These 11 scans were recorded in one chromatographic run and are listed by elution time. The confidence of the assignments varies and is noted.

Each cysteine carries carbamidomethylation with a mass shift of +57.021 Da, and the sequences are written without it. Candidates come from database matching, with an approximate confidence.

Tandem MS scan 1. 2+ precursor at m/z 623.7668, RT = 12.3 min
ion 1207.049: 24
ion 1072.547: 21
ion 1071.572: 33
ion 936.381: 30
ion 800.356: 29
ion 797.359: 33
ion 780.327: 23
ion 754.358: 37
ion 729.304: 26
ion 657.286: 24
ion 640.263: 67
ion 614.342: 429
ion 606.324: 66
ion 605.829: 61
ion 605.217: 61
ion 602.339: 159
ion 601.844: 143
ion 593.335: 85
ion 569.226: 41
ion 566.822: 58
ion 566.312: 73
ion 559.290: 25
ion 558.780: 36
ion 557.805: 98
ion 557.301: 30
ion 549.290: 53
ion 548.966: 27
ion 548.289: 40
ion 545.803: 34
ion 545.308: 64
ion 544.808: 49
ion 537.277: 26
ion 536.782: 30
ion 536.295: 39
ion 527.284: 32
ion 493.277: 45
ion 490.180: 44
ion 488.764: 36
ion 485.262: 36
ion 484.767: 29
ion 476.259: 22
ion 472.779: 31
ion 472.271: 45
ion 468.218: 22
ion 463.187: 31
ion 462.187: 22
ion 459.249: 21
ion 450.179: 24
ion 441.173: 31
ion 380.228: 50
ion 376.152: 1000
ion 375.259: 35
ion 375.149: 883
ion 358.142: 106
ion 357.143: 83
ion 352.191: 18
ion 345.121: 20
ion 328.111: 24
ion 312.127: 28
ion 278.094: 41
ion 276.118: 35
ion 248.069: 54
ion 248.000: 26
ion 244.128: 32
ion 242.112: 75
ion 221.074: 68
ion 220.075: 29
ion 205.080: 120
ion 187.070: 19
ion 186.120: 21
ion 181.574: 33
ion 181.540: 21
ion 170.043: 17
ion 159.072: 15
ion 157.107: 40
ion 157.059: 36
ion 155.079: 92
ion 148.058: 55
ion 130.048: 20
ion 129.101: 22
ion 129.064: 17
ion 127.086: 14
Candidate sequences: no reliable match

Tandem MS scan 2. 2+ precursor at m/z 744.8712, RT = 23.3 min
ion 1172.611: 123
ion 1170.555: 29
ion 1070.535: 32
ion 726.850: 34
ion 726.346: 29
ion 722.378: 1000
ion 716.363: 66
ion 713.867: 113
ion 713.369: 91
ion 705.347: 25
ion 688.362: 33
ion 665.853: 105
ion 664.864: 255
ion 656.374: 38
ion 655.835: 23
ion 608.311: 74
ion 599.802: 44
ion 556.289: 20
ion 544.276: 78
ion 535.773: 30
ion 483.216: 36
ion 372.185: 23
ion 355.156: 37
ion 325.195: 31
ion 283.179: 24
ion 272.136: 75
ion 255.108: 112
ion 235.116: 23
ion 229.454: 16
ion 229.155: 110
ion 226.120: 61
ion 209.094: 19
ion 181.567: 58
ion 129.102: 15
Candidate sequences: no confident match

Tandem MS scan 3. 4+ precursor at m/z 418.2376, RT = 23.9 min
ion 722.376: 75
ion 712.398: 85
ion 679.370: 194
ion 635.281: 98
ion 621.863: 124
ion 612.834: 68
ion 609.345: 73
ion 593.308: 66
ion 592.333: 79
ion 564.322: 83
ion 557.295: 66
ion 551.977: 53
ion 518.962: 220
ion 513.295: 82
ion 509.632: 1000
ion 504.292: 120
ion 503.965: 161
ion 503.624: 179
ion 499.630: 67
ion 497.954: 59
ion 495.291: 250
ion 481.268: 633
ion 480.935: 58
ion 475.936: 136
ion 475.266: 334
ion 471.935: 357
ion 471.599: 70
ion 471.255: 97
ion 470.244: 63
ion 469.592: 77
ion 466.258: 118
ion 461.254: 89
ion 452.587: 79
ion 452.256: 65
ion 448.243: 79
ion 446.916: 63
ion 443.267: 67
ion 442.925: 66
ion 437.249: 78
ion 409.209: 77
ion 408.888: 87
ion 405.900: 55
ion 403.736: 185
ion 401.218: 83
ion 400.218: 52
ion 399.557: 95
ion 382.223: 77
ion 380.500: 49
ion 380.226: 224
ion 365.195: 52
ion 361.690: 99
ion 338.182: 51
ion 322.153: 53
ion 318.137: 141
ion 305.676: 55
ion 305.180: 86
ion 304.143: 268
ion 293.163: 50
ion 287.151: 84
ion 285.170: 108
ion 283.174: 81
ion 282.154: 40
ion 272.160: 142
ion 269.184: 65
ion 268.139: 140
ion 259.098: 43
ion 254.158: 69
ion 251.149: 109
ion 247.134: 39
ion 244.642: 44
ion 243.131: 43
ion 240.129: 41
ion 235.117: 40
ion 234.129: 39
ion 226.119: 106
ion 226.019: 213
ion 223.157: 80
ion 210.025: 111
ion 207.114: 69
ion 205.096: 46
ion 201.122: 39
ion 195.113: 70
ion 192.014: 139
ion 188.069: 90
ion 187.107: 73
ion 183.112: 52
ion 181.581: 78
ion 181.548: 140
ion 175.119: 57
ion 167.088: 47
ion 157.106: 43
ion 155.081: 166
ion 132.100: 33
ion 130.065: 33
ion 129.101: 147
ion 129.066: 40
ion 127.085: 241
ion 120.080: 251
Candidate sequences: unassigned

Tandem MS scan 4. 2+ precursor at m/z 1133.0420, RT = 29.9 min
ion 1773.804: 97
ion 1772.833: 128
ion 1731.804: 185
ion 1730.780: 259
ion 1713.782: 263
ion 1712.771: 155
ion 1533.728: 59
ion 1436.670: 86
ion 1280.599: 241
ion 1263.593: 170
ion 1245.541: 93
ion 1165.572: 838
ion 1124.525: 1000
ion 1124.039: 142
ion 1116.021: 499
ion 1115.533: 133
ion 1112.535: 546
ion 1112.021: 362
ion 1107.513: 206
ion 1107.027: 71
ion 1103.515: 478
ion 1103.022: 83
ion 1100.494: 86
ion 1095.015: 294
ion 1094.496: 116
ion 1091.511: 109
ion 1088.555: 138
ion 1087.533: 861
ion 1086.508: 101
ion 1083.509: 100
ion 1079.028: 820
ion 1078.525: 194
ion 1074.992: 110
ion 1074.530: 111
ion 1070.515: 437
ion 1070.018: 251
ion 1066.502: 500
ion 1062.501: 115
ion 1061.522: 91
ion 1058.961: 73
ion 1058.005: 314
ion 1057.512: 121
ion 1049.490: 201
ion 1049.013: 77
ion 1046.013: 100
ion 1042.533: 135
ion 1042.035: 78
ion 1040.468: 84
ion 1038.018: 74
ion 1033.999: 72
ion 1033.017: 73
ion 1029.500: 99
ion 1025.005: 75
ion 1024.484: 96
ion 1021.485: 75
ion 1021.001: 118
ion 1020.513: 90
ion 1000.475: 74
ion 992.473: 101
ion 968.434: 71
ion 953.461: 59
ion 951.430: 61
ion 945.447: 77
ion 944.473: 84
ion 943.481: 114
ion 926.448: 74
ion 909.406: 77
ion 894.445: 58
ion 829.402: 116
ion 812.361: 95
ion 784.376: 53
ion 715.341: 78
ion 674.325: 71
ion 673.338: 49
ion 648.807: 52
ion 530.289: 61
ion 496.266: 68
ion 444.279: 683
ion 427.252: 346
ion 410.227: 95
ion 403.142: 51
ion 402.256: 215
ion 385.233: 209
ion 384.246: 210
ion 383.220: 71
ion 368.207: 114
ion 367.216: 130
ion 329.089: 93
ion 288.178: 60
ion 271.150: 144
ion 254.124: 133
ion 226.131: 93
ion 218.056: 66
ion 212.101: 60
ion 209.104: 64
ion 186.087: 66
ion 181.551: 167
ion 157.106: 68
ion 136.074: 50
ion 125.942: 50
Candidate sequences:
* RNRCQNRDVRQYVQGCGV	very likely
Peak assignments: imm Y (136.074) | b2-NH3 (254.124) | b2 (271.150) | b3-NH3 (410.227) | b3 (427.252) | b5 (715.341) | b6-NH3 (812.361) | y9-NH3 (1049.490) | y9 (1066.502) | b8 (1100.494) | precursor-H2O++ (1124.039) | precursor-NH3++ (1124.525) | y10 (1165.572) | y11-NH3 (1263.593) | y11 (1280.599) | y13-NH3 (1533.728)

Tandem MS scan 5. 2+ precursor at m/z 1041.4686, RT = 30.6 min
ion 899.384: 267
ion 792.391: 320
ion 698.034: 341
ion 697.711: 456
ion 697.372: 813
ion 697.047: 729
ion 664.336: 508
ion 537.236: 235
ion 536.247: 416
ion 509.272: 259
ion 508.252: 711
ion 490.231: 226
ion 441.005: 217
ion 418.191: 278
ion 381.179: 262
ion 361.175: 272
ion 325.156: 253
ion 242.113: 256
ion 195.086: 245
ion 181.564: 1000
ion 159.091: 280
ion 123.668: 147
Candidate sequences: no peptide assigned

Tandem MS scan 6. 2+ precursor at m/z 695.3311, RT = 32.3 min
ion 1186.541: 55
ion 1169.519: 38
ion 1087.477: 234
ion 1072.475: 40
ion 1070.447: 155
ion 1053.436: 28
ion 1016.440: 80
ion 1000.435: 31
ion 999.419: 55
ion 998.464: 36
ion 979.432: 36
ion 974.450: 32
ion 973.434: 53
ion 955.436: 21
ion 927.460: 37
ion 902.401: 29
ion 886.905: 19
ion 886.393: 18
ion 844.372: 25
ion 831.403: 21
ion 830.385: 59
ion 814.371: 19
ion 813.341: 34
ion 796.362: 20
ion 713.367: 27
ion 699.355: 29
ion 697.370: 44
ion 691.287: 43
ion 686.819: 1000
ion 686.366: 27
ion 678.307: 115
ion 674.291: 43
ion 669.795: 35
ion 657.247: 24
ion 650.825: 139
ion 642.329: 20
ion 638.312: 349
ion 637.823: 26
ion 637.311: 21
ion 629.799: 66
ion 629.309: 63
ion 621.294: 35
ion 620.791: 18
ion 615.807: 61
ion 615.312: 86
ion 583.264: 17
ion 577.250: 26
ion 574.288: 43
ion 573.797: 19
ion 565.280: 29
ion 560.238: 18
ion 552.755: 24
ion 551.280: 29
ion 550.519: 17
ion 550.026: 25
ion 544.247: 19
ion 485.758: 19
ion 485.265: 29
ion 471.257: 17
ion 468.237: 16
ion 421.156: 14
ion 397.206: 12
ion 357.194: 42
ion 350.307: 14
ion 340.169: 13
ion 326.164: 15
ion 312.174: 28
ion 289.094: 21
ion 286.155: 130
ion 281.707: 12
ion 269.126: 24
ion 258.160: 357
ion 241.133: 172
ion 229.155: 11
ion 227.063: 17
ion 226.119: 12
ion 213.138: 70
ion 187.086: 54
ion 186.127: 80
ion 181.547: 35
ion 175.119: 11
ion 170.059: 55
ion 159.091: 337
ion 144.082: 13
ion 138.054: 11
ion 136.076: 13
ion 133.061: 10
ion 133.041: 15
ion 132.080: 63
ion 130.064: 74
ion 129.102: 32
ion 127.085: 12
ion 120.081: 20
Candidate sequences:
* WVAWRNRCQN	very likely
Peak assignments: y1 (133.061) | imm W (159.091) | a2 (258.160) | b2 (286.155) | b3 (357.194) | y3 (421.156) | b7++ (485.265) | y8-NH3++ (544.247) | y8++ (552.755) | b8++ (565.280) | y4 (577.250) | b9-NH3++ (620.791) | b9++ (629.309) | precursor-NH3++ (686.819) | y5 (691.287) | y6-NH3 (830.385) | y7-NH3 (1016.440) | y8-NH3 (1087.477) | y9-NH3 (1186.541)

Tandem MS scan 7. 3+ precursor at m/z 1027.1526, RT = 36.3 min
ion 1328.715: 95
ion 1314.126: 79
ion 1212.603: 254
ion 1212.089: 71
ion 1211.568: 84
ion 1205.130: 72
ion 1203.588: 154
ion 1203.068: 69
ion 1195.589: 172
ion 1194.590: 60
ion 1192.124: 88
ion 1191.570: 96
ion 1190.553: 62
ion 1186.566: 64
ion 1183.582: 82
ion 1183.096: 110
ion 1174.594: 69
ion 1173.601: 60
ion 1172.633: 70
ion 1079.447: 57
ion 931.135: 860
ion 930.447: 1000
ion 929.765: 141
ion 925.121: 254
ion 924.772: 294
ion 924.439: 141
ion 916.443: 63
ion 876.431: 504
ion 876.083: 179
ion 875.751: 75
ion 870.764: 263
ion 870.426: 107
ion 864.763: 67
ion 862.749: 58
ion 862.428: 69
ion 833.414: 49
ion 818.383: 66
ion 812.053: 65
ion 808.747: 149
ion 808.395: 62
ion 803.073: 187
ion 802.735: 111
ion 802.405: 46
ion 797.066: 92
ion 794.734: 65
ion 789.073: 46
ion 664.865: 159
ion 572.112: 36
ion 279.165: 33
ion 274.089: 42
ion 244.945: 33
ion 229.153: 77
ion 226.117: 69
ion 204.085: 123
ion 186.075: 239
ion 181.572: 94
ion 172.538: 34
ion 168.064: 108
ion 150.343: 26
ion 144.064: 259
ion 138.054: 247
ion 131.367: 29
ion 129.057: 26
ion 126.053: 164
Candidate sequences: unknown

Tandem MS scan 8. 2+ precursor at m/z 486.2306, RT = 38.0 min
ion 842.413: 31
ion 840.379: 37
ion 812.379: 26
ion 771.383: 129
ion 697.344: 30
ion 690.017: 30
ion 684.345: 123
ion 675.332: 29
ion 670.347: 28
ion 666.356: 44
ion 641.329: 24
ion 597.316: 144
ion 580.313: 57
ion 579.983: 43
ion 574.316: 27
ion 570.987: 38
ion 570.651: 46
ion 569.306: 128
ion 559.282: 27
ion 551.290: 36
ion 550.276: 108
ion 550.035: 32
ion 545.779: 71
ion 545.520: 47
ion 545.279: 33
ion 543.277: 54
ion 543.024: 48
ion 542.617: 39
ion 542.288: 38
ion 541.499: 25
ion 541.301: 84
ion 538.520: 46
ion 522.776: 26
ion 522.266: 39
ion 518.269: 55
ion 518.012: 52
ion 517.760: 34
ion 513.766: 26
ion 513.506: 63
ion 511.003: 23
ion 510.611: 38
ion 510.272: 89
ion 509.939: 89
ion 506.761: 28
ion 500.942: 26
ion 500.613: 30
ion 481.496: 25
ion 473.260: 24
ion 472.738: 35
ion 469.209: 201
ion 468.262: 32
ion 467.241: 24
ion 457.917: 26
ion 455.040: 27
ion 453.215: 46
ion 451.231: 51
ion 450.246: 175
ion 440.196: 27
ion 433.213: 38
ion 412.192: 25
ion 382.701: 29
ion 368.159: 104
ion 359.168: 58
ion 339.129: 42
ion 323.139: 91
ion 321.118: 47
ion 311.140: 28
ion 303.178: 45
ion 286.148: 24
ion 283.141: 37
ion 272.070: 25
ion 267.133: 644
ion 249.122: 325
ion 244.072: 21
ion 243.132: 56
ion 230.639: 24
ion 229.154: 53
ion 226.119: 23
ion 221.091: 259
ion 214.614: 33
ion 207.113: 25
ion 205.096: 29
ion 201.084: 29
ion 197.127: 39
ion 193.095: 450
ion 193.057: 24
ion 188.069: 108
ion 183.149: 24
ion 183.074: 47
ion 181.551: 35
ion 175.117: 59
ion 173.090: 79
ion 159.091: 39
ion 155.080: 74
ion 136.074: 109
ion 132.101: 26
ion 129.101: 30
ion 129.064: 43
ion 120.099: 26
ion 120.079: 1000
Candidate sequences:
* EASSFFQR	near certain
Peak assignments: imm F (120.079) | a2 (173.090) | y1 (175.117) | b2-H2O (183.074) | b2 (201.084) | y2-NH3 (286.148) | y2 (303.178) | y3-NH3 (433.213) | y3 (450.246) | internal SSFF (469.209) | y4 (597.316) | y5 (684.345) | y6 (771.383) | y7 (842.413)

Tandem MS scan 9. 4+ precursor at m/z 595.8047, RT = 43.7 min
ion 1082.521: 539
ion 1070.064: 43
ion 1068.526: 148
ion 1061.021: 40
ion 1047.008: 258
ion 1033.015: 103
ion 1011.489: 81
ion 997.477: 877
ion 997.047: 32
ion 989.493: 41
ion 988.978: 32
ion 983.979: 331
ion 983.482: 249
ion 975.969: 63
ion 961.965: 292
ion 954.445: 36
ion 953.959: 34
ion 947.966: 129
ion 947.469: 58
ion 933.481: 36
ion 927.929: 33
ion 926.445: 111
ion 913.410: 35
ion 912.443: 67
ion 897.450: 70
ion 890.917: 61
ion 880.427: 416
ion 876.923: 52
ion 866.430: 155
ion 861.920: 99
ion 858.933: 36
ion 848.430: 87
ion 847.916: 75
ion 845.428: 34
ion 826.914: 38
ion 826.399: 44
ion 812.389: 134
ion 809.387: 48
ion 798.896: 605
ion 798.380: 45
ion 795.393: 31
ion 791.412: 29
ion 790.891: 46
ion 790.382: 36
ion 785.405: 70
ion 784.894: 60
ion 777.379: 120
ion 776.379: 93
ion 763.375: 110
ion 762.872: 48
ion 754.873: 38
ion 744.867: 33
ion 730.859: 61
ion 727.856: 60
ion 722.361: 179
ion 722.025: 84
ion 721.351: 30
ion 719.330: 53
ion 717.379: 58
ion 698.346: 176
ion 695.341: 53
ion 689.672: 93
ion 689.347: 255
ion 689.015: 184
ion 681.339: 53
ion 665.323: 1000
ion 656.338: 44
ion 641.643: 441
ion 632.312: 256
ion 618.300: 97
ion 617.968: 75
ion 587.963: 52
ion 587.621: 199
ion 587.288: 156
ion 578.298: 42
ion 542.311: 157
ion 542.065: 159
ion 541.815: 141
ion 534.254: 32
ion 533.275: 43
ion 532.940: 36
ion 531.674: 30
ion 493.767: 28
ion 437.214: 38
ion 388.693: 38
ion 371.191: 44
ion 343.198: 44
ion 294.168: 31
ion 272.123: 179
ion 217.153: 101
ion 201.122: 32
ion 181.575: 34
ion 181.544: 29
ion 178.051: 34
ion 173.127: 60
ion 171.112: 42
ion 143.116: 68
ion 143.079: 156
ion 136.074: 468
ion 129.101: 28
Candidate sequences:
* AAEVYGTERQPRTHYYAVAVV	near certain
Peak assignments: imm Y (136.074) | b2 (143.079) | internal AV-CO (143.116) | internal AV (171.112) | y2 (217.153) | b3 (272.123) | a4 (343.198) | b4 (371.191) | b14+++ (532.940) | b14+++ iso1 (533.275) | b5 (534.254) | b15+++ (587.288) | b15+++ iso1 (587.621) | b16+++ (641.643) | b17+++ (665.323) | b18+++ (698.346) | b13-H2O++ (721.351) | b19+++ (722.025) | b19+++ iso1 (722.361) | b14-NH3++ (790.382) | b14++ (798.896) | b15++ (880.427) | b16++ (961.965) | b17-NH3++ (988.978) | b17++ (997.477) | b18++ (1047.008) | b19++ (1082.521)

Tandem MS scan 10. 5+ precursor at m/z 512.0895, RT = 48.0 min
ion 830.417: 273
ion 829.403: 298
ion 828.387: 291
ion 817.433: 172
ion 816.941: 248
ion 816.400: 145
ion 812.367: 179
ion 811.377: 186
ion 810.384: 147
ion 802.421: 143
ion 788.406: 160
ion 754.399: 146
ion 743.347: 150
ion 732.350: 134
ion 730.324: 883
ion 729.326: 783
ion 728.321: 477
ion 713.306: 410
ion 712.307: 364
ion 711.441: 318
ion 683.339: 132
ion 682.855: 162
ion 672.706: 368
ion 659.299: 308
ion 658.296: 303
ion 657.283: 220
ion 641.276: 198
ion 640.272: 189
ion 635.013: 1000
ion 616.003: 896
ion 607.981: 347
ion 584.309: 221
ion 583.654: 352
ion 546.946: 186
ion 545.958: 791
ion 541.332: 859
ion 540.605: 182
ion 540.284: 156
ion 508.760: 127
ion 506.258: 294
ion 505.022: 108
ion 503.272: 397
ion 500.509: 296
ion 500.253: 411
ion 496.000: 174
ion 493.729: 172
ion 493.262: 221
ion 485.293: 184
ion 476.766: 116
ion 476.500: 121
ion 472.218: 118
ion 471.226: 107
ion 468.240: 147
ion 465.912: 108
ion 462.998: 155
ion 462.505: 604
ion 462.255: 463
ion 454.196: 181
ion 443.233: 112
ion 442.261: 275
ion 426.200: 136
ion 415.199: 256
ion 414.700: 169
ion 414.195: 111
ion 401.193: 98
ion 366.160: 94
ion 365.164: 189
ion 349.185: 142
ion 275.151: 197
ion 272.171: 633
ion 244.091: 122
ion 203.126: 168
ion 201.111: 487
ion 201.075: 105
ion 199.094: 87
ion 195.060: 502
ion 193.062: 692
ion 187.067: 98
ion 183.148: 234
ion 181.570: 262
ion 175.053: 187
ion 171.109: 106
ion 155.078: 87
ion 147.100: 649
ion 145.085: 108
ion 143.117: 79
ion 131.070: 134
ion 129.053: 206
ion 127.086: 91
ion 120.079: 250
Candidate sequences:
* KVDVVLGPIQLQTPPRREEEPR	very likely
Peak assignments: y3++ (201.111) | y2 (272.171) | b4 (442.261) | y12+++ (503.272) | b5 (541.332) | y13+++ (545.958) | y14+++ (583.654) | y15+++ (616.003) | y16+++ (635.013) | y5 (659.299) | y17+++ (672.706) | b7 (711.441) | y12++ (754.399)

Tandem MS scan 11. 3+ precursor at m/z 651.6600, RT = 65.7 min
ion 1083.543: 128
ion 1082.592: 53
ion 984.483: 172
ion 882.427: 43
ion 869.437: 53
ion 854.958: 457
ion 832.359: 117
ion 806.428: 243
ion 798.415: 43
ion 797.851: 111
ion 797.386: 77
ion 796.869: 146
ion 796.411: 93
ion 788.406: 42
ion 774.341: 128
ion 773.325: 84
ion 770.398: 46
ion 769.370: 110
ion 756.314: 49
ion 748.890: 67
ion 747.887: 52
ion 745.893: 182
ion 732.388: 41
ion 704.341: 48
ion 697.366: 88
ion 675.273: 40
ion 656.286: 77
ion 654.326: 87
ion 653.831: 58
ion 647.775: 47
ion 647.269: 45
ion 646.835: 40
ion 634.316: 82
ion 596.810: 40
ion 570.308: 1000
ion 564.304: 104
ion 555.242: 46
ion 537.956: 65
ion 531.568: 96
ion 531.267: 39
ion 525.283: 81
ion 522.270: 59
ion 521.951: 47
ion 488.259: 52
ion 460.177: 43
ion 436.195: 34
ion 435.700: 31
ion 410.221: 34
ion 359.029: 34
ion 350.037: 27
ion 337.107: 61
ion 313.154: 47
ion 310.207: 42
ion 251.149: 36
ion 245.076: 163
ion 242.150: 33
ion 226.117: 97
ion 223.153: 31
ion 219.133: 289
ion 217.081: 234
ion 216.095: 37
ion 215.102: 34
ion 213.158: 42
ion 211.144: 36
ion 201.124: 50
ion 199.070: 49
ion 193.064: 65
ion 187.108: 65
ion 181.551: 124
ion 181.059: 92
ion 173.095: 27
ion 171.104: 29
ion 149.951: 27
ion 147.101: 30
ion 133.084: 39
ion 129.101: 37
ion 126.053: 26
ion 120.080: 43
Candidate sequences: no confident match

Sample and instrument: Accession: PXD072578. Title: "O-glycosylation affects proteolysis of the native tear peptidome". Species sampled: Homo sapiens. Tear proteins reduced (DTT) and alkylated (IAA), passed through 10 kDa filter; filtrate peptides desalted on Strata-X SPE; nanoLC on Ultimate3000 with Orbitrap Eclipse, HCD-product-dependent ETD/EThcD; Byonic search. Experimental condition: material: tear fluid; extract: endogenous peptides (10 kDa filtrate). Enzyme field: none; sample not digested. Instrument used: Orbitrap Eclipse. Fragmentation used: HCD.